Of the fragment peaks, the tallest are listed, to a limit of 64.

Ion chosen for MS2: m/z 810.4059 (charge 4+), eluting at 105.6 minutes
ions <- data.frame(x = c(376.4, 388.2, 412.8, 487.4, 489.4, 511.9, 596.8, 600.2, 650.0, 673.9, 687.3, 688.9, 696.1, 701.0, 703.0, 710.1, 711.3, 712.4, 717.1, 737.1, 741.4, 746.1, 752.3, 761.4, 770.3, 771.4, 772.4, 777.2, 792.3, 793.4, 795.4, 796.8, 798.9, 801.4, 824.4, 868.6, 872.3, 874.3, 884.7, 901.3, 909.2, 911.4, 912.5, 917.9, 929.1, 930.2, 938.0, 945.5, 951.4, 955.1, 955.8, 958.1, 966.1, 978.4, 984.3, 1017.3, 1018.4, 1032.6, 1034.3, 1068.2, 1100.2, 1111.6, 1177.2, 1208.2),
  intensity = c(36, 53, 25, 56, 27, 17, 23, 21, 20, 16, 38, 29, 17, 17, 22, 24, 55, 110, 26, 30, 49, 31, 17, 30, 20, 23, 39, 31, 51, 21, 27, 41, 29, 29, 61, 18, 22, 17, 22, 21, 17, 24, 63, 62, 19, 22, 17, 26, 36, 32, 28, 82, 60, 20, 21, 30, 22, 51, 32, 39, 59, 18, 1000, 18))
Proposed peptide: [TMT6plex]-IDGPVISEST[Phospho]PIAETIMASSNESLVVNR
Assignment confidence: low
Alternative assignments: [TMT6plex]-IDGPVISES[Phospho]TPIAETIMASSNESLVVNR [very low]; [TMT6plex]-IDGPVIS[Phospho]ESTPIAETIMASSNESLVVNR [very low]; [TMT6plex]-IDGPVISESTPIAET[Phospho]IMASSNESLVVNR [very low]
Measured neutral mass: 3237.594 Da
Fragment annotation for the first candidate:
ion	m/z
y3	388.2
y5	600.2
y6	687.3
y18++	966.1
b5	711.3
b6	824.4
b7	911.4
b18+++	712.4
y8-H2O	912.5
b16-H2O++	958.1

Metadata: The sample was prepared from Homo sapiens. Digestion: trypsin. The instrument in this experiment was Orbitrap Fusion Lumos; ions were fragmented by CID. Fragment m/z values are accurate only to about 0.5.